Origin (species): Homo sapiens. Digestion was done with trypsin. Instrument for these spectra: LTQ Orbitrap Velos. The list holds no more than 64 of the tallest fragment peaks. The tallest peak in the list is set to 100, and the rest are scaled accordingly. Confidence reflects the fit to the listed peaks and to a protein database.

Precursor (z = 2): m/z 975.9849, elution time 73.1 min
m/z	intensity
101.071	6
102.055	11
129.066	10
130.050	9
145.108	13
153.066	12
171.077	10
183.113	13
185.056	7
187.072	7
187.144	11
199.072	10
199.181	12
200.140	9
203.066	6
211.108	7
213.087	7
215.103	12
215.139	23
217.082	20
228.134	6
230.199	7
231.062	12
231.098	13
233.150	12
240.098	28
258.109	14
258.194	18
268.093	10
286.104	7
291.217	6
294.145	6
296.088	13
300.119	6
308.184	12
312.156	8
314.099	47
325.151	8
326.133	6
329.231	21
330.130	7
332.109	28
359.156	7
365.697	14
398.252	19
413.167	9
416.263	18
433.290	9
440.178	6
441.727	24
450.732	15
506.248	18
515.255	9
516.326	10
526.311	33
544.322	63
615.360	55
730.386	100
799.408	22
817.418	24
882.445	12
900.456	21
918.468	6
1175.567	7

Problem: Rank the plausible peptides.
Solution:
1) [iTRAQ4plex]-LASQADSTEQVDDTILT, 0.99

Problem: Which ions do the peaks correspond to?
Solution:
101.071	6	imm(Q)
102.055	11	y1-H2O
129.066	10	?
130.050	9	?
145.108	13	cleaved tag
153.066	12	?
171.077	10	?
183.113	13	?
185.056	7	DS-H2O internal
187.072	7	AD internal
187.144	11	?
199.072	10	DT-H2O internal
199.181	12	?
200.140	9	QV-CO internal
203.066	6	DS internal
211.108	7	?
213.087	7	TE-H2O internal
215.103	12	VD internal
215.139	23	y2-H2O
217.082	20	DT internal
228.134	6	QV internal
230.199	7	a1
231.062	12	DD internal
231.098	13	TE internal
233.150	12	y2
240.098	28	EQ-H2O internal
258.109	14	EQ internal
258.194	18	b1
268.093	10	?
286.104	7	?
291.217	6	?
294.145	6	?
296.088	13	?
300.119	6	?
308.184	12	?
312.156	8	?
314.099	47	DDT-H2O internal
325.151	8	?
326.133	6	?
329.231	21	b2
330.130	7	VDD internal
332.109	28	DDT internal
359.156	7	TEQ internal
365.697	14	?
398.252	19	b3-H2O
413.167	9	?
416.263	18	b3
433.290	9	?
440.178	6	?
441.727	24	?
450.732	15	?
506.248	18	?
515.255	9	?
516.326	10	a4
526.311	33	b4-H2O
544.322	63	b4
615.360	55	b5
730.386	100	b6
799.408	22	b7-H2O
817.418	24	b7
882.445	12	?
900.456	21	b8-H2O
918.468	6	b8
1175.567	7	b10